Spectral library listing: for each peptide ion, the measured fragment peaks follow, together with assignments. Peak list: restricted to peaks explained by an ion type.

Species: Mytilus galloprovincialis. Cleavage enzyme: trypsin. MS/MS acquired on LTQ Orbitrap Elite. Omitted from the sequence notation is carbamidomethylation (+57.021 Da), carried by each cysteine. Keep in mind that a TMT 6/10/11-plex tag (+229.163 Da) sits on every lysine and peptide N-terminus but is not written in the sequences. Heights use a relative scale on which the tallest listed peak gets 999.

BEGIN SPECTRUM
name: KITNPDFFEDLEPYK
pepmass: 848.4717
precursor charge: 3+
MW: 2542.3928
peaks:
120.081   167 (Imm-F)
136.076   69 (Imm-Y)
212.104   63 (internal NP)
213.088   37 (internal PD)
230.170   394 (whole tag)
360.156   38 (internal PDF)
376.276   339 (y1)
392.146   39 (internal FED)
539.341   226 (y2)
587.430   118 (b1)
636.393   999 (y3)
700.516   94 (b2)
747.423   79 (y4-18)
751.294   55 (internal PDFFED)
765.433   192 (y4)
801.563   65 (b3)
878.521   118 (y5)
915.605   272 (b4)
993.539   69 (y6)
1122.587   151 (y7)
1127.682   342 (b6)
1274.742   38 (b7)
1665.884   46 (b10)
END SPECTRUM
Probability: 99%

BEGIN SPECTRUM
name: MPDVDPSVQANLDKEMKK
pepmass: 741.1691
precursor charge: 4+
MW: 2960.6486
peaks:
101.070   56 (Imm-Q)
230.170   734 (whole tag)
333.216   220 (a1)
361.211   266 (b1)
376.276   320 (y1)
427.182   174 (internal PDVD)
573.291   519 (b3)
672.358   206 (b4)
787.386   999 (b5)
946.561   75 (y10(2+))
953.457   156 (b7-18)
971.470   215 (b7)
987.586   452 (y11-17(2+))
993.612   58 (y4)
1070.539   84 (b8)
1088.137   48 (y13(2+))
1764.052   107 (y9)
END SPECTRUM
Probability: 99%

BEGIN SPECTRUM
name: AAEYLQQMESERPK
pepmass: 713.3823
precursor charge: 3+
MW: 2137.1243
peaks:
101.071   140 (Imm-Q)
136.075   275 (Imm-Y)
230.170   999 (whole tag)
273.212   176 (a1)
301.207   266 (b1)
364.148   84 (internal AEY)
372.244   205 (b2)
376.275   171 (y1)
473.292   85 (a3)
473.328   583 (y2)
501.286   701 (b3)
612.399   96 (y3-17)
629.428   75 (y3)
636.355   81 (a4)
664.350   740 (b4)
741.438   84 (y4-17)
749.438   98 (a5)
777.434   483 (b5)
828.474   126 (y5-17)
845.500   123 (y5)
905.493   348 (b6)
957.517   104 (y6-17)
974.540   166 (y6)
1033.545   95 (b7)
1105.585   435 (y7)
1233.642   311 (y8)
1293.626   78 (b9)
1344.676   189 (y9-17)
1361.703   255 (y9)
1474.796   188 (y10)
1637.843   103 (y11)
END SPECTRUM
Probability: 99%

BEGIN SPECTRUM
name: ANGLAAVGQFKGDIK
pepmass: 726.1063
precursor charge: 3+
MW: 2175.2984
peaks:
101.071   45 (Imm-Q)
120.081   112 (Imm-F)
230.170   999 (whole tag)
273.213   131 (a1)
301.207   117 (b1)
376.276   257 (y1)
415.251   90 (b2)
472.273   120 (b3)
489.362   204 (y2)
557.361   108 (a4)
585.358   213 (b4)
628.400   41 (a5)
656.393   276 (b5)
661.410   135 (y4)
826.499   100 (b7)
883.522   96 (b8)
1011.584   169 (b9)
1350.809   218 (y8)
1520.912   82 (y10)
END SPECTRUM
Probability: 99%

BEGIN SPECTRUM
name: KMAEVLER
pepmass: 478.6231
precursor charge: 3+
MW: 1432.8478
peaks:
102.054   122 (Imm-E)
112.087   95 (Imm-R-17)
158.092   99 (y1-17)
175.119   958 (y1)
230.170   999 (whole tag)
287.135   126 (y2-17)
304.162   78 (y2)
400.220   61 (y3-17)
417.246   146 (y3)
509.313   59 (b5(2+))
516.313   238 (y4)
645.356   130 (y5)
716.392   193 (y6)
847.431   381 (y7)
918.545   403 (b4)
END SPECTRUM
Probability: 99%

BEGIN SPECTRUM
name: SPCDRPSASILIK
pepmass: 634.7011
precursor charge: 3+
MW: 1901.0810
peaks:
230.170   999 (whole tag)
289.208   112 (a1)
317.202   228 (b1)
376.276   384 (y1)
489.361   252 (y2)
574.285   72 (b3)
602.444   295 (y3)
689.313   238 (b4)
802.556   93 (y5)
828.386   267 (b5-17)
960.627   88 (y7)
1057.677   362 (y8)
1170.533   73 (b9-17)
END SPECTRUM
Probability: 99%